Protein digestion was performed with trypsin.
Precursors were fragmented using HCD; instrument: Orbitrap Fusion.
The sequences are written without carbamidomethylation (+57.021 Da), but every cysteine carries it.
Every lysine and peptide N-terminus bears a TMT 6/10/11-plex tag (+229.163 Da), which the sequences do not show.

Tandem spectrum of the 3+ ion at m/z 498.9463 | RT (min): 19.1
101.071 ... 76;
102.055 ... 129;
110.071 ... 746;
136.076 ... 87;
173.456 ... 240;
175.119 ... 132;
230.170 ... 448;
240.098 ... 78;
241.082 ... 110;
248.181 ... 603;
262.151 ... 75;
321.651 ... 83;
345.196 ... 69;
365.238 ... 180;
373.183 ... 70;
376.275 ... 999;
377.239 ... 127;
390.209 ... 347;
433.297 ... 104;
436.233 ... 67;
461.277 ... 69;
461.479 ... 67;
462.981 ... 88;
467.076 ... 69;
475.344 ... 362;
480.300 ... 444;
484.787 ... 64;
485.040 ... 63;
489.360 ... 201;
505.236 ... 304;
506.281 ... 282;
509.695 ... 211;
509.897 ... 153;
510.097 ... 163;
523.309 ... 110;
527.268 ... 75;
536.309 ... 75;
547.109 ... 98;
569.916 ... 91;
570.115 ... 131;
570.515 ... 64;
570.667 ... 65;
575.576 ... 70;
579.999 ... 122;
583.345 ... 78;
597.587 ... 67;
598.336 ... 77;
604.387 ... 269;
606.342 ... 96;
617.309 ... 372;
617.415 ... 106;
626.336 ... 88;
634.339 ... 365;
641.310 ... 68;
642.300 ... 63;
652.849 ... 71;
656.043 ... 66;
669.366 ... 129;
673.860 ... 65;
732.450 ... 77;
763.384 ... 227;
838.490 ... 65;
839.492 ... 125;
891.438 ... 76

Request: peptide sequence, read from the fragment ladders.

The neutral mass is 1493.817 Da for the 3+ precursor at m/z 498.9463.

The y series is read from the C-terminus and starts from water plus a proton (19.018):
y1 376.275: +357.257 = K(+229.16)
y2 475.344: +99.069 = V
y3 604.387: +129.043 = E
y4 732.450: +128.063 = Q
MH+ exceeds the last y ion by 762.37, corresponding to an unassigned stretch

b series, read from the N-terminus, beginning at a proton (1.007):
b1 377.239: +376.232 = F with the terminal +229.16
b2 506.281: +129.042 = E
b3 634.339: +128.058 = Q
b4 763.384: +129.045 = E
b5 891.438: +128.054 = Q
Taking water and the last b ion from MH+ leaves 585.38 = an unassigned stretch

The spectrum matches FEQEQEVK, whose calculated mass is 1493.813 Da.

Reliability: near certain, 99%
Fragment ions:
y1+: 376.275
cleaved tag: 230.170
b3-NH3+: 617.309
b3+: 634.339
y2+: 475.344
b2+: 506.281
y3+: 604.387
b4+: 763.384
imm(E): 102.055
b1+: 377.239
a3+: 606.342
y4+: 732.450
b5+: 891.438
imm(Q): 101.071